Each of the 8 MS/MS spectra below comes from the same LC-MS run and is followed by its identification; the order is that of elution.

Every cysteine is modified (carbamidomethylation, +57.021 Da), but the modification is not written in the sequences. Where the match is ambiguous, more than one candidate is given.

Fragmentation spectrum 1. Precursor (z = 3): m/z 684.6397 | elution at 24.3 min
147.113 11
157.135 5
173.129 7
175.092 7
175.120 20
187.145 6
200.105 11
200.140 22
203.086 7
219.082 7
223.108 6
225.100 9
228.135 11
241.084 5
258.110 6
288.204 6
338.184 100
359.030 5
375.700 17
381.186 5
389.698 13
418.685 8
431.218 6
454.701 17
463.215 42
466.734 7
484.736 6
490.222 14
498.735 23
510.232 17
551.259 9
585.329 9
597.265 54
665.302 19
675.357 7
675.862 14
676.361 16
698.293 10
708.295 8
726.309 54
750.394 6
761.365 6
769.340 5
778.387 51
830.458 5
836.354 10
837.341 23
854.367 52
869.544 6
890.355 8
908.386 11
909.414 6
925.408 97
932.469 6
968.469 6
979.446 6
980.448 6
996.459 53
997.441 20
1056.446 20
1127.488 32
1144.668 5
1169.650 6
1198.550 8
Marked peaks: y(1) +R at 175.120 | y(2) +Y at 338.184 | y(4) +GD at 510.232 | y(5) +S at 597.265 | y(6) +E at 726.309 | y(7) +Q at 854.367 | y(9) +MA at 1056.446 | b(2) +NI at 228.135 | b(5) +AHD at 551.259 | b(6) +N at 665.302 | b(7) +L at 778.387 | b(7)²⁺ at 389.698 | b(8)²⁺ +M(ox) at 463.215 | b(9) +A at 996.459 | b(9)²⁺ at 498.735 | y(6)-H2O at 708.295 | y(7)-H2O at 836.354 | y(7)-NH3 at 837.341 | y(7)-H2O²⁺ at 418.685 | b(7)-NH3 at 761.365 | b(7)-NH3²⁺ at 381.186 | b(8)-NH3²⁺ at 454.701 | b(9)-NH3²⁺ at 490.222 | a(2) at 200.140 | a(7) at 750.394 | a(9) at 968.469 | AM-CO internal at 175.092 | AQ internal at 200.105 | AM internal at 203.086 | M(ox)A internal at 219.082 | QE internal at 258.110
Candidate sequences:
* NIAHDNLM(ox)AMAQESGDYR [99%]
Modified residues: oxidation on M8
Theoretical neutral mass: 2050.8837 Da
Matched intensity: 65%
Protein's organism: Equus caballus

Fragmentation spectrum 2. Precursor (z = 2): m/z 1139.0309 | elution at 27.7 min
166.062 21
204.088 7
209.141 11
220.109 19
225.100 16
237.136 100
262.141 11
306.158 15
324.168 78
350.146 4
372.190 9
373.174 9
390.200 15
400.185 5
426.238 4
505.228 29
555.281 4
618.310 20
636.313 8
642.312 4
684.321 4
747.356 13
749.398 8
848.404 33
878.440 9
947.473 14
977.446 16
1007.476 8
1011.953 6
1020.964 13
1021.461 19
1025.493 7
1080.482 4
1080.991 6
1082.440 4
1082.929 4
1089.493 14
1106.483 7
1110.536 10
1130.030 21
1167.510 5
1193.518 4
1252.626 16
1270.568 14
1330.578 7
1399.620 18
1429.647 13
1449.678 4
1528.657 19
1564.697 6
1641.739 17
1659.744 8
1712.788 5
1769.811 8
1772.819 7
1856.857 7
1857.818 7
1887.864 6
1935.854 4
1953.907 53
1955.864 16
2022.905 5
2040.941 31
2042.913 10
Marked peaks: y(2) +DK at 262.141 | y(3) +Q at 390.200 | y(4) +D at 505.228 | y(5) +I at 618.310 | y(6) +E at 747.356 | y(7) +T at 848.404 | y(8) +V at 947.473 | y(9) +Y at 1110.536 | y(10) +C at 1270.568 | y(11) +E at 1399.620 | y(12) +E at 1528.657 | y(13) +L at 1641.739 | y(14) +A at 1712.788 | y(15) +G at 1769.811 | y(17)²⁺ +PS at 977.446 | y(18)²⁺ +S at 1020.964 | y(19)²⁺ +H at 1089.493 | b(2) +VH at 237.136 | b(3) +S at 324.168 | b(7) at 636.313 | b(8) +L at 749.398 | b(9) +E at 878.440 | b(10) +E at 1007.476 | b(11) +C at 1167.510 | b(12) +Y at 1330.578 | b(13) +V at 1429.647 | b(15) +TE at 1659.744 | b(16) +I at 1772.819 | b(17) +D at 1887.864 | y(3)-H2O at 372.190 | y(3)-NH3 at 373.174 | y(18)-H2O at 2022.905 | y(18)-H2O²⁺ at 1011.953 | y(19)-H2O²⁺ at 1080.482 | b(3)-H2O at 306.158 | a(2) at 209.141 | precursor-H2O²⁺ at 1130.030 | HS internal at 225.100 | PSGAL internal at 426.238 | PSGALE internal at 555.281 | y(18)²⁺ isotope at 1021.461 | y(19)-H2O²⁺ isotope at 1080.991
Candidate sequences:
* VHSPSGALEECYVTEIDQDK [99%]
Modified residues: only the fixed ones
Theoretical neutral mass: 2276.0267 Da
Matched intensity: 73%
Protein's organism: Equus caballus

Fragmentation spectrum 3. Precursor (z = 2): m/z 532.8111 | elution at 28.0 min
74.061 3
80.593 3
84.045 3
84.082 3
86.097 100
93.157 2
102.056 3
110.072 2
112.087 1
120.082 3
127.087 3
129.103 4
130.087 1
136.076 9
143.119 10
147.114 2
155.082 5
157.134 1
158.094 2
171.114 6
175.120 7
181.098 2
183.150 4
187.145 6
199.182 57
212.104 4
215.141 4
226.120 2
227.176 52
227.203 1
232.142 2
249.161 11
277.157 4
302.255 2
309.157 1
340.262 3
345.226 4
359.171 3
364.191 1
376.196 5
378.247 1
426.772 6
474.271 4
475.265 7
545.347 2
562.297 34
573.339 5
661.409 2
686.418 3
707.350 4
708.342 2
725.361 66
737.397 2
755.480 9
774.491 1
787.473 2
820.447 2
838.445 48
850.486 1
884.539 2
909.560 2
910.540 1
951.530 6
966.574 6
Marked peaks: y(1) +R at 175.120 | y(3) +SN at 376.196 | y(4) +V at 475.265 | y(5) +S at 562.297 | y(6) +Y at 725.361 | y(7) +I at 838.445 | y(8) +L at 951.530 | b(2) +LL at 227.176 | b(3) +I at 340.262 | y(1)-NH3 at 158.094 | y(3)-NH3 at 359.171 | y(6)-H2O at 707.350 | y(6)-NH3 at 708.342 | a(2) at 199.182 | IY-CO internal at 249.161 | IY internal at 277.157 | IYS internal at 364.191 | Imm-L/I at 86.097 | Imm-R-NH3 at 112.087 | Imm-Y at 136.076
Candidate sequences:
* LLIYSVSNR [99%]
Modified residues: none
Theoretical neutral mass: 1063.6026 Da
Matched intensity: 75%
Protein's organism: Equus caballus

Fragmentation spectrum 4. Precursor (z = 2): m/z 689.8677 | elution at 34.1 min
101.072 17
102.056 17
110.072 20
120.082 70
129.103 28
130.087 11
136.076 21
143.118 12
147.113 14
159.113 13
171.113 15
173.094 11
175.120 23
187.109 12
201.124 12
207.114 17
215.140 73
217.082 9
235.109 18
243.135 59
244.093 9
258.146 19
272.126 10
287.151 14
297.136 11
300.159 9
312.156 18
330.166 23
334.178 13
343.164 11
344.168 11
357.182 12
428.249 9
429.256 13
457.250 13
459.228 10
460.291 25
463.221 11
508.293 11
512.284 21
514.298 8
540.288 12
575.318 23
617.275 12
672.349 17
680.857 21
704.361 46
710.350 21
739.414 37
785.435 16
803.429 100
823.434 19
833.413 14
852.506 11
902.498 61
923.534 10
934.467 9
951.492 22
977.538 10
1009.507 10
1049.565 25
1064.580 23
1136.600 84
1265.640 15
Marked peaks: y(1) +R at 175.120 | y(4) +IAT at 460.291 | y(5) +D at 575.318 | y(6) +E at 704.361 | y(7) +V at 803.429 | y(8) +V at 902.498 | y(9) +F at 1049.565 | y(10) +S at 1136.600 | y(11) +E at 1265.640 | b(2) +IE at 243.135 | b(3) +S at 330.166 | y(6)-NH3²⁺ at 344.168 | b(3)-H2O at 312.156 | b(4)-H2O at 459.228 | a(2) at 215.140 | precursor-H2O²⁺ at 680.857 | AT internal at 173.094 | SF-CO internal at 207.114 | ES internal at 217.082 | SF internal at 235.109 | DIA internal at 300.159 | SFV internal at 334.178 | ESFV internal at 463.221 | Imm-E at 102.056 | Imm-F at 120.082
Candidate sequences:
* IESFVVEDIATR [99%]
Modified residues: none
Theoretical neutral mass: 1377.7140 Da
Matched intensity: 58%
Protein's organism: Equus caballus

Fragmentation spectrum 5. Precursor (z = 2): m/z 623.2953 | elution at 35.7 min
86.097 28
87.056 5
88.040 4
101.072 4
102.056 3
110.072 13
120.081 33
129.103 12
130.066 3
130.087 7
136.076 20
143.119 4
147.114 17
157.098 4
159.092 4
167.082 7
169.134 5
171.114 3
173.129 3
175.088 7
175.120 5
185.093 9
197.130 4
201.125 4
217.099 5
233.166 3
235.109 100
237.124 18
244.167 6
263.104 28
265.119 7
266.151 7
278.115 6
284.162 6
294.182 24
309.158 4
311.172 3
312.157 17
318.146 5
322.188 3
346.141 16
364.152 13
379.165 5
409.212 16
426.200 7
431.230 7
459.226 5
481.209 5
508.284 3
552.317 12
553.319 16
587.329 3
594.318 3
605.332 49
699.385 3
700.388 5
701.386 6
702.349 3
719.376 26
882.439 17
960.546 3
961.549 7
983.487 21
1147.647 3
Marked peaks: y(1) +K at 147.114 | y(2) +F at 294.182 | y(3) +D at 409.212 | y(4) +V at 508.284 | y(5) +P at 605.332 | y(6) +N at 719.376 | y(7) +Y at 882.439 | y(8) +T at 983.487 | b(2) +DF at 263.104 | b(3) +T at 364.152 | y(1)-H2O at 129.103 | y(1)-NH3 at 130.087 | y(6)-NH3 at 702.349 | b(3)-H2O at 346.141 | a(1) at 88.040 | a(2) at 235.109 | PV-CO internal at 169.134 | PV internal at 197.130 | TY-CO internal at 237.124 | TY internal at 265.119 | YN internal at 278.115 | NPV internal at 311.172 | PVD internal at 312.157 | TYN internal at 379.165 | NPVD internal at 426.200 | PVDF internal at 459.226 | Imm-N at 87.056 | Imm-F at 120.081 | Imm-Y at 136.076
Candidate sequences:
* DFTYNPVDFK [99%]
Modified residues: none
Theoretical neutral mass: 1244.5714 Da
Matched intensity: 70%
Protein's organism: Equus caballus

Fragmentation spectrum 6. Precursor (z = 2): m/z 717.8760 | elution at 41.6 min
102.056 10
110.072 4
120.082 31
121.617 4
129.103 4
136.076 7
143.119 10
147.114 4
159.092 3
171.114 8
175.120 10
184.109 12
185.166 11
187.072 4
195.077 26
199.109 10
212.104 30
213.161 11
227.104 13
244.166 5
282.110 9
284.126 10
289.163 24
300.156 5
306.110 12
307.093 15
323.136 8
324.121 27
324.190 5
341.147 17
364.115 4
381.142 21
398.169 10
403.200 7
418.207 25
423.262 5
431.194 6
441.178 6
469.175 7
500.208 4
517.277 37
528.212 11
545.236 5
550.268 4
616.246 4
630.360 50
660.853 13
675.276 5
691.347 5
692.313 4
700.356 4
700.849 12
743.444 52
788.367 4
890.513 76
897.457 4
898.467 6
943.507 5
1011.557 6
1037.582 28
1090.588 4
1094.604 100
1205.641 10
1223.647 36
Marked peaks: y(1) +R at 175.120 | y(3) +GG at 289.163 | y(4) +E at 418.207 | y(5) +V at 517.277 | y(6) +L at 630.360 | y(7) +L at 743.444 | y(8) +F at 890.513 | y(9) +F at 1037.582 | y(10) +G at 1094.604 | y(11) +E at 1223.647 | y(12)²⁺ +P at 660.853 | b(2) +NP at 212.104 | b(3) +E at 341.147 | b(4) +G at 398.169 | b(5) +F at 545.236 | b(6) +F at 692.313 | y(11)-H2O at 1205.641 | b(2)-NH3 at 195.077 | b(3)-H2O at 323.136 | b(3)-NH3 at 324.121 | b(4)-NH3 at 381.142 | b(5)-NH3 at 528.212 | b(6)-NH3 at 675.276 | b(7)-NH3 at 788.367 | a(2) at 184.109 | LV-CO internal at 185.166 | EG internal at 187.072 | PE-CO internal at 199.109 | LV internal at 213.161 | PE internal at 227.104 | PEG internal at 284.126 | PEGF internal at 431.194 | PEGFFL internal at 691.347 | Imm-E at 102.056 | Imm-F at 120.082
Candidate sequences:
* NPEGFFLLVEGGR [99%]
Modified residues: none
Theoretical neutral mass: 1433.7303 Da
Matched intensity: 81%
Protein's organism: Equus caballus

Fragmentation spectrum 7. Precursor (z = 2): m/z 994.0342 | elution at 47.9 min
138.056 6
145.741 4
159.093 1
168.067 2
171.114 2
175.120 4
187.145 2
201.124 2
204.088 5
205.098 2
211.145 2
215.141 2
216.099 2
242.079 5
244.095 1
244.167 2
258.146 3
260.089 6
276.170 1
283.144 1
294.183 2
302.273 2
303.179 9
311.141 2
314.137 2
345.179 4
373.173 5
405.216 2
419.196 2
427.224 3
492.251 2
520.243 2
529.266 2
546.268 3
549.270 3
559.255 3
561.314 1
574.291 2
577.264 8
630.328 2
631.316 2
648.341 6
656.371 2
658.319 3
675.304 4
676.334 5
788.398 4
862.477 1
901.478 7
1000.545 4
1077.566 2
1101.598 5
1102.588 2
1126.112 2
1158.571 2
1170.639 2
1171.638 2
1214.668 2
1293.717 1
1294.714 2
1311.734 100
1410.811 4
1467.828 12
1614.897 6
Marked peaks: y(1) +R at 175.120 | y(2) +Q at 303.179 | y(4) +QD at 546.268 | y(5) +E at 675.304 | y(6) +L at 788.398 | y(7) +L at 901.478 | y(8) +V at 1000.545 | y(9) +T at 1101.598 | y(10) +L at 1214.668 | y(11) +P at 1311.734 | y(11)²⁺ at 656.371 | y(12) +V at 1410.811 | y(13) +G at 1467.828 | y(14) +F at 1614.897 | b(3) +DSG at 260.089 | b(4) +L at 373.173 | b(5) +F at 520.243 | b(6) +G at 577.264 | b(7) +V at 676.334 | y(11)-H2O at 1293.717 | y(11)-NH3 at 1294.714 | b(3)-H2O at 242.079 | b(6)-H2O at 559.255 | b(7)-H2O at 658.319 | a(4) at 345.179 | a(5) at 492.251 | a(6) at 549.270 | a(7) at 648.341 | GL internal at 171.114 | LT-CO internal at 187.145 | TV internal at 201.124 | FG internal at 205.098 | PL internal at 211.145 | LT internal at 215.141 | QD-CO internal at 216.099 | QD internal at 244.095 | SGL internal at 258.146 | SGLF internal at 405.216
Candidate sequences:
* DSGLFGVPLTVLLEQDQR [99%]
Modified residues: none
Theoretical neutral mass: 1986.0422 Da
Matched intensity: 80%
Protein's organism: Equus caballus

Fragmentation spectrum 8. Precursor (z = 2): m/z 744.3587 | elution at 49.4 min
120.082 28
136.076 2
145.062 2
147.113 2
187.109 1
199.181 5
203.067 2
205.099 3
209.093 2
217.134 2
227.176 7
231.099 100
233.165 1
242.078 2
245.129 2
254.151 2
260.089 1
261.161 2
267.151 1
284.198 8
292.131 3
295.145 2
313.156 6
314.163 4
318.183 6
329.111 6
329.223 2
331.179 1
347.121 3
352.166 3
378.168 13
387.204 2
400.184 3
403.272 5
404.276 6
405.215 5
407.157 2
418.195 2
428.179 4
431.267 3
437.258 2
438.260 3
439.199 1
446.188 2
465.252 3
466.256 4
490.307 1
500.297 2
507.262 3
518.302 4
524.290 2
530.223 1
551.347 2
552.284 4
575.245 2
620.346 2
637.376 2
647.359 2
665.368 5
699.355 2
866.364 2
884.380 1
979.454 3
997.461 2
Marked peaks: y(2) +PD at 231.099 | y(3) +F at 378.168 | b(2) +GS at 145.062 | b(3) +D at 260.089 | b(4) +S at 347.121 | b(5) +V at 446.188 | b(9) at 884.380 | b(10) +L at 997.461 | b(3)-H2O at 242.078 | b(4)-H2O at 329.111 | b(5)-H2O at 428.179 | b(6)-H2O at 575.245 | b(9)-H2O at 866.364 | b(10)-H2O at 979.454 | a(5) at 418.195 | SV internal at 187.109 | LL-CO internal at 199.181 | SD internal at 203.067 | GF internal at 205.099 | FP-CO internal at 217.134 | LL internal at 227.176 | FL-CO internal at 233.165 | FP internal at 245.129 | FL internal at 261.161 | FSG internal at 292.131 | GFL internal at 318.183 | SGFL internal at 405.215 | GFLL internal at 431.267 | FSGF internal at 439.199 | Imm-F at 120.082
Candidate sequences:
* GSDSVFSGFLLFPD [99%]
Modified residues: none
Theoretical neutral mass: 1486.6980 Da
Matched intensity: 69%

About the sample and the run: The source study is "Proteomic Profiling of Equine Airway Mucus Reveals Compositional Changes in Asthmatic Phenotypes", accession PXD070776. The sample under study is from Equus caballus. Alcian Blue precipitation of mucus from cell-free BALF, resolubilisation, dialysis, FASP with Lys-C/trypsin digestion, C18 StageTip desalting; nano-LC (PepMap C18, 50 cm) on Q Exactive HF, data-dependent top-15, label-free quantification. Protein cleavage by trypsin. Tandem mass spectra were obtained on Q Exactive HF by means of HCD fragmentation.